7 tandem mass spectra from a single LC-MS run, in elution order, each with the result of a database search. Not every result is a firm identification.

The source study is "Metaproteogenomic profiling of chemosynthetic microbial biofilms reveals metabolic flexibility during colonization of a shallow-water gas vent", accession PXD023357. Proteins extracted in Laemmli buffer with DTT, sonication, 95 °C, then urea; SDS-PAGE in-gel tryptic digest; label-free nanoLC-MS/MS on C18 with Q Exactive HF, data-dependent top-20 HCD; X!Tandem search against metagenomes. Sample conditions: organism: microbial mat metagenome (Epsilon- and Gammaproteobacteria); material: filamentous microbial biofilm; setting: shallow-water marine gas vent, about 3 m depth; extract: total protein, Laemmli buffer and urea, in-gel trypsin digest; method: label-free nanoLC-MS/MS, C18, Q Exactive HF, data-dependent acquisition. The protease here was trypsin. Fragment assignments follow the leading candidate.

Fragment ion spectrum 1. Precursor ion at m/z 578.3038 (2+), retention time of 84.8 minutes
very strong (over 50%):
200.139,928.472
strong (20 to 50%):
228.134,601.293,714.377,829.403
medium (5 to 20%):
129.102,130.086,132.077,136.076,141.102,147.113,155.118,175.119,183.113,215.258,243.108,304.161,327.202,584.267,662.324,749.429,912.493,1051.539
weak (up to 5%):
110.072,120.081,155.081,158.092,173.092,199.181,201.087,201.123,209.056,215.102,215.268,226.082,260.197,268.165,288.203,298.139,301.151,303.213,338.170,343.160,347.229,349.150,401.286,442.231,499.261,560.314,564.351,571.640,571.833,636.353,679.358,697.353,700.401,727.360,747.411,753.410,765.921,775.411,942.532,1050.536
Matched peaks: {"y1-17": 158.09, "int. AE-28": 173.09, "y1": 175.12, "a2": 200.14, "int. AE": 201.09, "int. VD": 215.10, "b2": 228.13, "int. PAE": 298.14, "y5^2": 301.15, "y2": 304.16, "b3": 327.20, "b4": 442.23, "y5-17": 584.27, "y5": 601.29, "y6-17": 697.35, "y6": 714.38, "y7": 829.40, "y8": 928.47}
Ranking:
1) NIVDLPAEER (prob. 0.99)
Mods: none
Monoisotopic mass: 1154.5932 Da
Share of listed intensity explained: 62%
Backbone bonds with an ion: 6 of 9
Peptide ends: one end was not made by the enzyme

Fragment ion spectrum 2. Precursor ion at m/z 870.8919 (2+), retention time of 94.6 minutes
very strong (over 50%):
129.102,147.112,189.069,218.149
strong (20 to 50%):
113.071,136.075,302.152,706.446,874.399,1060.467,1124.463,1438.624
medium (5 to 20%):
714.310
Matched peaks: {"y1-18": 129.10, "y1": 147.11, "b2": 189.07, "y2": 218.15, "b3": 302.15, "y6": 714.31, "y8-64": 874.40, "y10-64": 1060.47, "y10": 1124.46, "y13": 1438.62}
Ranking:
1) GMLSNLDAHSSFM[Oxidation]DAK as its M+1 isotope (prob. 0.90)
Mods: oxidation on M13
Monoisotopic mass: 1738.7655 Da
Share of listed intensity explained: 83%
Backbone bonds with an ion: 6 of 15

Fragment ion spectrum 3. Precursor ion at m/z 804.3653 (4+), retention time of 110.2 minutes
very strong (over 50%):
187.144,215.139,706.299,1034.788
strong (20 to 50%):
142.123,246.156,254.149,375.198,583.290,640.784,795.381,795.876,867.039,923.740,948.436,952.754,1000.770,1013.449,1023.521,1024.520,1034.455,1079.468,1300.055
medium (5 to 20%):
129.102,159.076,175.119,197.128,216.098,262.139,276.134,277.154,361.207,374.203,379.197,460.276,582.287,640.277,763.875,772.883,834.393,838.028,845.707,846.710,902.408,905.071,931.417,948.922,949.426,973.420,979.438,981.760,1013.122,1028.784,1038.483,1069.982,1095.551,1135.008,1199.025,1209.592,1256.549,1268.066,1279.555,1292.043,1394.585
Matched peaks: no assignments
Ranking: no reliable match

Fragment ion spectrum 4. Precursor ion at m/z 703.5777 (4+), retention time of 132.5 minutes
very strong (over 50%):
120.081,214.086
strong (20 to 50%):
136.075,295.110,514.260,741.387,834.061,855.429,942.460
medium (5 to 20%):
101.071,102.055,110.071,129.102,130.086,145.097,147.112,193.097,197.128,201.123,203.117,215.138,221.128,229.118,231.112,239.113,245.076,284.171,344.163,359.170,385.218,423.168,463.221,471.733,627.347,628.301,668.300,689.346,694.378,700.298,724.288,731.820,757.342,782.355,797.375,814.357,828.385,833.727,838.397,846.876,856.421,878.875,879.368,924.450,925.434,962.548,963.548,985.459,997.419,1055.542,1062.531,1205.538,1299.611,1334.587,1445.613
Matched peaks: {"Q immonium": 101.07, "E immonium": 102.06, "H immonium": 110.07, "F immonium": 120.08, "y1-18": 129.10, "y1-17": 130.09, "Y immonium": 136.08, "y1": 147.11, "int. IS": 201.12, "int. D[Methyl]V": 229.12, "b2-64": 231.11, "int. TH": 239.11, "int. DE": 245.08, "y2": 284.17, "b2": 295.11, "b3-64": 359.17, "y3": 385.22, "b3": 423.17, "y8-17^2": 463.22, "y8^2": 471.73, "y4": 514.26, "y5": 627.35, "b11^2": 700.30, "y6": 741.39, "b13^2": 814.36, "y7-17": 838.40, "y7": 855.43, "b14^2": 878.88, "y8-18": 924.45, "y8-17": 925.43, "y8": 942.46, "y9": 1055.54, "y11": 1299.61}
Ranking:
1) FM[Oxidation]QGYED[Methyl]VRDQIDEISNNLETHK (prob. 0.35)
2) FM[Oxidation]QGYEDVRD[Methyl]QIDEISNNLETHK (prob. 0.20)
3) FM[Oxidation]QGYE[Methyl]DVRDQIDEISNNLETHK (prob. 0.15)
4) FM[Oxidation]QGYEDVR[Methyl]DQIDEISNNLETHK (prob. 0.15)

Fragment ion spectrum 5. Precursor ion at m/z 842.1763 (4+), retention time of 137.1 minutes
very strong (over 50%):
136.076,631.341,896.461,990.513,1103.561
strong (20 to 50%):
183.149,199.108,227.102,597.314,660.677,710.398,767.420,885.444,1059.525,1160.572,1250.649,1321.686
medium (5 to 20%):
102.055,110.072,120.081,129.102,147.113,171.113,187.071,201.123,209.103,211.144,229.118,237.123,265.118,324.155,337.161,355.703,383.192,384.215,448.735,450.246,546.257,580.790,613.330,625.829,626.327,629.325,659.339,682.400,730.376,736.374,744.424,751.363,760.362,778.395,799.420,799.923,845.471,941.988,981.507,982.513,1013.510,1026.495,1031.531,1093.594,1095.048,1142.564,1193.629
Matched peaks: no assignments
Ranking: unknown

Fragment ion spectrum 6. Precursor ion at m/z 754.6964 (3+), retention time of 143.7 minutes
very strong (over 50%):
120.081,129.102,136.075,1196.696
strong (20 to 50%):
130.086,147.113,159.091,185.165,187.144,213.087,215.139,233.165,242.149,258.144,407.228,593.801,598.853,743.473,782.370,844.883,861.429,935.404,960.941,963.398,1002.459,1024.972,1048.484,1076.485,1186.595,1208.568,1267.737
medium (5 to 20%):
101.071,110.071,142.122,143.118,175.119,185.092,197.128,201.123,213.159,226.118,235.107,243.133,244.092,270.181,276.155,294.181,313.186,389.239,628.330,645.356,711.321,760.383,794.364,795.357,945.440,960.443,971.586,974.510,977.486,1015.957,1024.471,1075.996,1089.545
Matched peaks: no assignments
Ranking: none found

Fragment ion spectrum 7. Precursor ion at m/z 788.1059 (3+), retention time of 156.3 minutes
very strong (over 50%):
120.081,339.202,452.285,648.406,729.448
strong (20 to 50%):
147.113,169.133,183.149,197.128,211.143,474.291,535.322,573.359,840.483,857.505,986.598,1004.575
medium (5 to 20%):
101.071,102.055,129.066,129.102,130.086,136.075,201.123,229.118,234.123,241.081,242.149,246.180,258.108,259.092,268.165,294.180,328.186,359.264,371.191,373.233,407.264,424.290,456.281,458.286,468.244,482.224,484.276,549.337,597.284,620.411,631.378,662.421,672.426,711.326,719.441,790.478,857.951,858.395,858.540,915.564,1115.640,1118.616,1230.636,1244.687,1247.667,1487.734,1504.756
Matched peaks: {"Q immonium": 101.07, "E immonium": 102.06, "F immonium": 120.08, "int. GA": 129.07, "y1-18": 129.10, "y1-17": 130.09, "y1": 147.11, "a2": 169.13, "int. PI-28": 183.15, "b2": 197.13, "int. DL-28": 201.12, "int. PI": 211.14, "int. DL": 229.12, "int. EE-18": 241.08, "int. IQ": 242.15, "y2": 246.18, "int. GAE": 258.11, "int. EE": 259.09, "int. PIG": 268.17, "b3": 294.18, "int. VDL": 328.19, "int. PIQ": 339.20, "y3": 359.26, "int. IGAE": 371.19, "b4": 407.26, "int. PIQL": 452.29, "y4-18": 456.28, "int. PIGAE": 468.24, "y4": 474.29, "b5": 535.32, "int. PIQLP": 549.34, "y5": 573.36, "int. PIGAEE": 597.28, "a6": 620.41, "b6-17": 631.38, "b6": 648.41, "int. PIQLPI": 662.42, "y6": 672.43, "y7": 729.45, "y8-17": 840.48, "y8": 857.51, "y16^2": 857.95, "b8": 858.54, "b9": 915.56, "b10": 986.60, "y9": 1004.58, "b11": 1115.64, "y10": 1118.62, "y11-17": 1230.64, "b12": 1244.69, "y11": 1247.67, "y14-17": 1487.73, "y14": 1504.76}
Ranking:
1) PVPIQLPIGAEENFQGVVDLVK (prob. 0.99)
Mods: none
Monoisotopic mass: 2361.2944 Da
Share of listed intensity explained: 91%
Backbone bonds with an ion: 19 of 21
Peptide ends: one end was not made by the enzyme